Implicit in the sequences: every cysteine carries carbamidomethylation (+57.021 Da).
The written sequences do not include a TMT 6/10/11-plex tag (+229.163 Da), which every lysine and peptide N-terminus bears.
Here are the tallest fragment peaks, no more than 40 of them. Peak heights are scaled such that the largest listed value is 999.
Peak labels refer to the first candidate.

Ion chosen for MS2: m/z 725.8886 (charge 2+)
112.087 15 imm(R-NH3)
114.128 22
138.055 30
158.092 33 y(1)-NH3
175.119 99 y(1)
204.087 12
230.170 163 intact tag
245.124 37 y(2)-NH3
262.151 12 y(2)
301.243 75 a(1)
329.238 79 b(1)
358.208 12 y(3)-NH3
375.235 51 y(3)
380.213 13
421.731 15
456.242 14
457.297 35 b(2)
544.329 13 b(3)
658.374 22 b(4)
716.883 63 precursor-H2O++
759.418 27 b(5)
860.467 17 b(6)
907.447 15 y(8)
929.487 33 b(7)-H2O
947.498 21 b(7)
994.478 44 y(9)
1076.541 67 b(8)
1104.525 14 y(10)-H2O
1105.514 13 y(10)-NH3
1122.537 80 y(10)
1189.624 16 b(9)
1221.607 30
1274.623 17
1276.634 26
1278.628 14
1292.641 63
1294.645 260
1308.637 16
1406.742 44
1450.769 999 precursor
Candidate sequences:
1. VQSNTTSELSR: confident
Formula: C56[13C]4H104N17[15N]O23; Explained intensity: 78%; From protein: Isoform 3 of E3 ubiquitin-protein ligase TRIP12 (TRIP12, Q14669-3); Location: 59-69; Precursor neutral mass: 1449.763 Da

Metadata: Sample source (organism): Homo sapiens. Sample conditions: material: esophageal biopsy; multiplexed: Barrett's esophagus, paired adjacent normal and non-Barrett's control biopsies. Proteins were proteolysed with trypsin. Acquisition instrument: Q Exactive HF-X. Processing: isotope clusters collapsed and converted to charge 1; other peaks left as measured.